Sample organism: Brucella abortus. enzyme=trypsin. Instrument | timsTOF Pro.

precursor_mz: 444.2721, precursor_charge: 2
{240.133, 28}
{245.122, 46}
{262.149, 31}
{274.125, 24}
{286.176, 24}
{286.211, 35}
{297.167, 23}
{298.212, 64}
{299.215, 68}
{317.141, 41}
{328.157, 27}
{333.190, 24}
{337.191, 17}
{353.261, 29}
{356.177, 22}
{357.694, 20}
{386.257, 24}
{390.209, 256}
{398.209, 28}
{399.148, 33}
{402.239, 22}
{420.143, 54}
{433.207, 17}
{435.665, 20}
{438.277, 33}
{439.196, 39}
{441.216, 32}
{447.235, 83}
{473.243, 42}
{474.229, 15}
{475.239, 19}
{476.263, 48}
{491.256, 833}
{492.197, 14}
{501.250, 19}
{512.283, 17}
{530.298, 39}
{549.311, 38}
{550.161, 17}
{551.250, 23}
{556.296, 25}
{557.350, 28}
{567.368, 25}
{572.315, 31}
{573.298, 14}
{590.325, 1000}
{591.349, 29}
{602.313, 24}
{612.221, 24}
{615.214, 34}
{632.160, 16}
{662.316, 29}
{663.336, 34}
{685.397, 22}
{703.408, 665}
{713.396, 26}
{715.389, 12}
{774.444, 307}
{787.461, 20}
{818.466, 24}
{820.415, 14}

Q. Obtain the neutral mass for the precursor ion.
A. The neutral mass is 886.530 Da, from (m/z − 1.00728) × 2.

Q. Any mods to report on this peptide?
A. Modifications to report: none.

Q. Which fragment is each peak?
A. 262.149: y2; 333.190: y3; 390.209: y4; 491.256: y5; 590.325: y6; 703.408: y7; 774.444: y8; 298.212: b3; 245.122: y2-NH3; 473.243: y5-H2O; 474.229: y5-NH3; 572.315: y6-H2O; 573.298: y6-NH3; 685.397: y7-H2O

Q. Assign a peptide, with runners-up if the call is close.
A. LALVTGASR - 0.99

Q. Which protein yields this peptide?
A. Oxidoreductase, short-chain dehydrogenase/reductase family (BruAb1_0467, Q57ES2), residues 9 to 17.